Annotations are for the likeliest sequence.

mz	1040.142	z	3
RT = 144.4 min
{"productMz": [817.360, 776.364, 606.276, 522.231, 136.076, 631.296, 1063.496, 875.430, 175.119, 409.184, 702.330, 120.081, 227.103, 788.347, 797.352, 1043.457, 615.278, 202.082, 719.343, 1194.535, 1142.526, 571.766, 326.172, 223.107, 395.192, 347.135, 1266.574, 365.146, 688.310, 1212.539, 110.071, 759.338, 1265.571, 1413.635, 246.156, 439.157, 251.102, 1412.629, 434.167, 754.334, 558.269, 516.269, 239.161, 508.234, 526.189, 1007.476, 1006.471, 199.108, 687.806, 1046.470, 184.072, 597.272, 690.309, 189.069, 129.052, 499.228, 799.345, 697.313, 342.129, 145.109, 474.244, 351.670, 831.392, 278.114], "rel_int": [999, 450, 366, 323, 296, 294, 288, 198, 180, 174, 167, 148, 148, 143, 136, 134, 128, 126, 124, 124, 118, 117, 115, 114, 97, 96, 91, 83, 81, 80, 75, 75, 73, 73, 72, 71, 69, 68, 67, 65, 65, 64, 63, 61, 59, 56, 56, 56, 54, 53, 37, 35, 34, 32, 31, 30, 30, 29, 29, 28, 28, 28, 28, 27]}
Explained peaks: y1 +R (175.119), y2 +A (246.156), y4 +NN (474.244), y7 +SGT (719.343), y8 +G (776.364), y9 +V (875.430), y10 +M (1006.471), y11 +G (1063.496), y12 +M (1194.535), y13 +A (1265.571), y14 +F (1412.629), b3 +(itraq4)-FSH (516.269), b4 +D (631.296), b5 +A (702.330), b5^2+ (351.670), b6 +D (817.360), b6^2+ (409.184), b8 +PE (1043.457), b8^2+ (522.231), b9 +V (1142.526), b9^2+ (571.766), b10^2+ +S (615.278), b13^2+ +YNS (797.352), y5-NH3 (558.269), y8-NH3 (759.338), y11-NH3 (1046.470), b6-H2O (799.345), b10-H2O^2+ (606.276), b11-H2O^2+ (687.806), b13-H2O^2+ (788.347), NS-H2O internal (184.072), MG internal (189.069), PE-CO internal (199.108), NS internal (202.082), SY-CO internal (223.107), PE internal (227.103), SY internal (251.102), YN internal (278.114), PEV internal (326.172), DPE internal (342.129), SYN-H2O internal (347.135), SYN internal (365.146), HDAD internal (439.157), PEVSYN internal (690.309), immonium H (110.071), immonium F (120.081), immonium Y (136.076), cleaved tag (145.109), b11-H2O^2+ M+1 (688.310), y10 M+1 (1007.476), y13 M+1 (1266.574), y14 M+1 (1413.635)
Peptide call: (itraq4)-FSHDADPEVSYNSIFAMGMVGSGTNNAR
Confidence: 99%
Modifications: an iTRAQ 4-plex tag on the N-terminus; Molecular formula: C130[13C]3H200N37[15N]O45S2; Theoretical neutral mass: 3117.4042 Da; Matched intensity: 92%; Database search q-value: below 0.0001; From protein: 26S proteasome non-ATPase regulatory subunit 2 (Psmd2, Q8VDM4); Position in protein: 713-740; Observed mass: 3117.404 Da

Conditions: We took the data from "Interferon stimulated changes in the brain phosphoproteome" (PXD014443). The sample comes from Mus musculus. The protease used was trypsin. Instrument | Q Exactive.